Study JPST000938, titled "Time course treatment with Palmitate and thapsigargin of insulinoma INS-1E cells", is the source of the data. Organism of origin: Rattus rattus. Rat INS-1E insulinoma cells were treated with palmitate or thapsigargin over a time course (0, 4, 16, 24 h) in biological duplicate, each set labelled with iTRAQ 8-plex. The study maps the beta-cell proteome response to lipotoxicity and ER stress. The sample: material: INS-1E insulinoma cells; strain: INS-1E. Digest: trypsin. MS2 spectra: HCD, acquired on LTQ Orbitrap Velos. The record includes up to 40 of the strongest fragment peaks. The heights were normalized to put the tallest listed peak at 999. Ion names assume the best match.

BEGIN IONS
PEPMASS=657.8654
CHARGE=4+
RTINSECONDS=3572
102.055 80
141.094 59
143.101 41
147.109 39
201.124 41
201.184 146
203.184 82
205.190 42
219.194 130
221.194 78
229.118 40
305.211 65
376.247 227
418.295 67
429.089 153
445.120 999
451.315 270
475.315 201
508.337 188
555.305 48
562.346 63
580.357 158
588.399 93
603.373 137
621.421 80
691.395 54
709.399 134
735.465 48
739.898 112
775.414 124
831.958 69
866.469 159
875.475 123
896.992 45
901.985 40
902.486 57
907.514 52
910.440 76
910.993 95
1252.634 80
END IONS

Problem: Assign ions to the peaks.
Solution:
451.32 → y1
376.25 → b1
475.32 → b2
866.47 → b14-H2O++
580.36 → y2
603.37 → b3
709.40 → y3
775.41 → b12++
875.48 → b14++
739.90 → b11++
910.99 → b15++
102.06 → immonium E
831.96 → b13++
305.21 → whole tag
562.35 → y2-H2O
902.49 → b15-H2O++ isotope
691.40 → y3-H2O
555.31 → y12+++
201.12 → internal-IS
229.12 → internal-VE
901.99 → b15-H2O++

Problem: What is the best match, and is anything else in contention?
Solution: [iTRAQ8plex]-AVQFGTGELRDAISAVEEK[iTRAQ8plex]
Confidence: 0.99
Also possible: none found

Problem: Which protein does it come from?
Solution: KIF-binding protein (Kifbp, Q4G074, Rattus norvegicus), residues 358 to 376.

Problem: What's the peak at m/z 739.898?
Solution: m/z 739.898 is identified as b11++, representing the first 11 residues (AVQFGTGELRD), charge 2+.

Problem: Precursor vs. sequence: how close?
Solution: The error is -2.1 ppm relative to the theoretical m/z of 657.8668.